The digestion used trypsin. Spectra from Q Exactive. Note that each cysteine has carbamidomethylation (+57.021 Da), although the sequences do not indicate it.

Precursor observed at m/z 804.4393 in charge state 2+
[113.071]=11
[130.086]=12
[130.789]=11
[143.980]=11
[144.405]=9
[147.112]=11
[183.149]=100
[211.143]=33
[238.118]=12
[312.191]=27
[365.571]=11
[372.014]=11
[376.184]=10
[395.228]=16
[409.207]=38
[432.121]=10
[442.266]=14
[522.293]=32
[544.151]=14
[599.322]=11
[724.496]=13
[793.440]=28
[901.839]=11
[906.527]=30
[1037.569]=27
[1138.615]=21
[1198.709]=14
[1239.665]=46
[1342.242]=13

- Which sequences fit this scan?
  GTPITTMLATVLFDK
Reliability: confident

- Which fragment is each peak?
  147.112 [y_1]; 409.207 [y_3]; 522.293 [y_4]; 793.440 [y_7]; 906.527 [y_8]; 1037.569 [y_9]; 1138.615 [y_10]; 1239.665 [y_11]; 130.086 [y_1-NH3]; 238.118 [b_3-H2O]; 183.149 [PI-CO internal]; 211.143 [PI internal]; 312.191 [TPI internal]; 376.184 [LFD internal]